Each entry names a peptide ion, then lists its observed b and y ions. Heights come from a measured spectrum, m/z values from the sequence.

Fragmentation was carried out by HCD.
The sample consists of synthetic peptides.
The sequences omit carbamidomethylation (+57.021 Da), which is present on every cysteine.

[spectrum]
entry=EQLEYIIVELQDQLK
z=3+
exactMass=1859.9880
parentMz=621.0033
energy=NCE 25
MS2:
[147.113, 9] y1
[258.108, 5] b2
[260.197, 7] y2
[316.174, 3] y5(2+)
[371.193, 6] b3
[372.716, 10] y6(2+)
[388.255, 7] y3
[437.237, 4] y7(2+)
[486.772, 21] y8(2+)
[500.235, 7] b4
[503.282, 28] y4
[543.314, 6] y9(2+)
[631.341, 58] y5
[663.298, 29] b5
[744.425, 72] y6
[776.383, 79] b6
[873.468, 100] y7
[889.467, 49] b7
[972.536, 71] y8
[988.535, 11] b8
[1085.620, 16] y9
[1117.578, 10] b9

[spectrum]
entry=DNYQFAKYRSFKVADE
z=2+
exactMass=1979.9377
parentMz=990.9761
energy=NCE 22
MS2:
[230.077, 3] b2
[393.140, 2] b3
[433.193, 2] y4
[521.199, 2] b4
[561.288, 3] y5
[668.267, 3] b5
[708.356, 2] y6
[730.880, 2] y12(2+)
[739.305, 2] b6
[774.883, 21] b12(2+)
[794.910, 3] y13(2+)
[795.388, 3] y7
[824.418, 39] b13(2+)
[859.936, 33] b14(2+)
[867.400, 2] b7
[876.441, 4] y14(2+)
[917.450, 100] b15(2+)
[933.463, 35] y15(2+)
[951.489, 4] y8
[1030.463, 3] b8
[1114.553, 5] y9
[1186.564, 2] b9
[1242.648, 4] y10
[1313.685, 4] y11

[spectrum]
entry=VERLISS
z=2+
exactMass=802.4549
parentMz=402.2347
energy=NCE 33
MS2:
[106.050, 55] y1
[193.082, 62] y2
[229.118, 9] b2
[249.655, 7] b4(2+)
[306.166, 1] y3
[349.713, 3] b6(2+)
[385.219, 83] b3
[498.303, 100] b4
[575.351, 33] y5
[611.388, 70] b5
[698.420, 21] b6
[704.394, 65] y6

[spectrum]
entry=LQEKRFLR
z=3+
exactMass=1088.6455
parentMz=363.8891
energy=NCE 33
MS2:
[175.119, 32] y1
[242.150, 3] b2
[288.203, 4] y2
[296.190, 5] y4(2+)
[360.237, 37] y5(2+)
[424.759, 41] y6(2+)
[435.271, 12] y3
[488.788, 100] y7(2+)
[802.457, 5] b6

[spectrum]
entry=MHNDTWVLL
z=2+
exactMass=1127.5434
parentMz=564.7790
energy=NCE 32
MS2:
[132.102, 31] y1
[245.186, 72] y2
[269.107, 23] b2
[383.150, 8] b3
[393.155, 12] b6(2+)
[498.177, 14] b4
[599.224, 31] b5
[785.304, 100] b6
[884.372, 77] b7
[997.456, 8] b8